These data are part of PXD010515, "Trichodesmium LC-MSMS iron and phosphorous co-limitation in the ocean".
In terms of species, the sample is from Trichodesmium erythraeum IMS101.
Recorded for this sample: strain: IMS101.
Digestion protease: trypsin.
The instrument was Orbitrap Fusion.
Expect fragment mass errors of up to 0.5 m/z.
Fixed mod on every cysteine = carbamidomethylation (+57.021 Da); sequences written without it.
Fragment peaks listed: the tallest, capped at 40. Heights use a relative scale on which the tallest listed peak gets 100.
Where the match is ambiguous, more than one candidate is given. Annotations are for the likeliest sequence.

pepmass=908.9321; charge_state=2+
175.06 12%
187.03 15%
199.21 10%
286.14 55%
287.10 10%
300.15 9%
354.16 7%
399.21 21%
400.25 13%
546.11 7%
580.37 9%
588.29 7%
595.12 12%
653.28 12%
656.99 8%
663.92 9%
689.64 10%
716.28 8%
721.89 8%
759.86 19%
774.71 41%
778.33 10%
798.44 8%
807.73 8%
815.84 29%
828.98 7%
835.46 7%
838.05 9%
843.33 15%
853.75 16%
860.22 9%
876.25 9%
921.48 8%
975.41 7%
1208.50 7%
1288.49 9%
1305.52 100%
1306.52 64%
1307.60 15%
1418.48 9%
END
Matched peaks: y1 (175.06), y6 (778.33), y10 (1208.50), y11 (1305.52), y11^2+ (653.28), y12 (1418.48), y14^2+ (815.84), b2 (187.03), b3 (286.14), b4 (399.21), y8-H2O (975.41), y11-NH3 (1288.49), y11 M+1 (1306.52)
Best candidate: GEVLIPTNSQSEEEER
Match confidence: high
Molecular formula: C74H121N21O32 | Calculated monoisotopic mass: 1815.8487 Da | Intensity explained: 54% | Bond coverage: 7 of 15 | From protein: GDT1 family protein (Tery_2302, Q112P8) | Species: Trichodesmium erythraeum | Precursor neutral mass: 1815.850 Da